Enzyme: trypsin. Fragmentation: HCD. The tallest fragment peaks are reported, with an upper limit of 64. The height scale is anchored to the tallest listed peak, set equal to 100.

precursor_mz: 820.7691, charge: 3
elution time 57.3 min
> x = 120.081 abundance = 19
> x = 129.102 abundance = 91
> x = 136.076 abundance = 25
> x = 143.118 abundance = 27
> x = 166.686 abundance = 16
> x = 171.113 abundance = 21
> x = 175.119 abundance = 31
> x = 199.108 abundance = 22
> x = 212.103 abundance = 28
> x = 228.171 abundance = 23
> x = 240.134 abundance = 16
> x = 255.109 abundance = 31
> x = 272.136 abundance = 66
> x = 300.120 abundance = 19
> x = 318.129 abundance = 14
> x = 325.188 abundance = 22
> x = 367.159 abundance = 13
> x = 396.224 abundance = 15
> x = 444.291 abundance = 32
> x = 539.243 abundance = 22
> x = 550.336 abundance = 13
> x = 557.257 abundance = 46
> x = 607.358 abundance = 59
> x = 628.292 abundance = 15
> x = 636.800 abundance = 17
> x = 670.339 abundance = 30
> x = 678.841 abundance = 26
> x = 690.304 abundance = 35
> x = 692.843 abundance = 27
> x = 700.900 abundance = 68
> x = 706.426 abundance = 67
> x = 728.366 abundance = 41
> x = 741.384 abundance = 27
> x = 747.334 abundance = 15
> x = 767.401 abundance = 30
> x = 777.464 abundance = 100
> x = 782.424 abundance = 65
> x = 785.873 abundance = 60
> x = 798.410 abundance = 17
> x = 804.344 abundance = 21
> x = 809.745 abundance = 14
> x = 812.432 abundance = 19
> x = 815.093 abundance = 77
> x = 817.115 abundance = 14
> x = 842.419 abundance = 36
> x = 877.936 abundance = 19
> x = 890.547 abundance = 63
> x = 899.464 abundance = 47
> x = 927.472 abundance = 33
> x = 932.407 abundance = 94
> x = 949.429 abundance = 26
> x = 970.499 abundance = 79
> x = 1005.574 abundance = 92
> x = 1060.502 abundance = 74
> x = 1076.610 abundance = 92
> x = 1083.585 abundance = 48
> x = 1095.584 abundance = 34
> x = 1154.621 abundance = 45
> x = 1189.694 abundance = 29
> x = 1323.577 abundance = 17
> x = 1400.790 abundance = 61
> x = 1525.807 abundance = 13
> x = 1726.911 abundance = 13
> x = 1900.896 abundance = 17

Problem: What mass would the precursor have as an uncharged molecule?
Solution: From (m/z − 1.00728) × 3 we get 2459.285 Da.

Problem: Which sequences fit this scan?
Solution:
#1 [Carbamyl]-DRPFMGGQKPNLADLAVYGVLR	0.99

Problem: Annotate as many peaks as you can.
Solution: {"120.081": "immonium F", "136.076": "immonium Y", "143.118": "internal AV-CO", "171.113": "internal AV", "175.119": "y1", "212.103": "internal PN", "325.188": "internal PNL", "396.224": "internal PNLA", "444.291": "y4", "607.358": "y5", "690.304": "b5", "692.843": "b12²⁺", "700.900": "y13²⁺", "706.426": "y6", "728.366": "b13²⁺", "777.464": "y7", "785.873": "b14²⁺", "804.344": "b7", "815.093": "prec-NH3³⁺", "842.419": "b15²⁺", "877.936": "b16²⁺", "890.547": "y8", "927.472": "b17²⁺", "932.407": "b8", "1005.574": "y9", "1060.502": "b9", "1076.610": "y10", "1189.694": "y11", "1400.790": "y13"}

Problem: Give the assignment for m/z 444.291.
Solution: That's y4 at m/z 444.291, in other words the last 4 residues (GVLR), charge 1+.

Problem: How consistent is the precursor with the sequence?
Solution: Calculation gives m/z 820.7654, hence an error of +4.5 ppm.

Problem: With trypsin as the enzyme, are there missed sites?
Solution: No.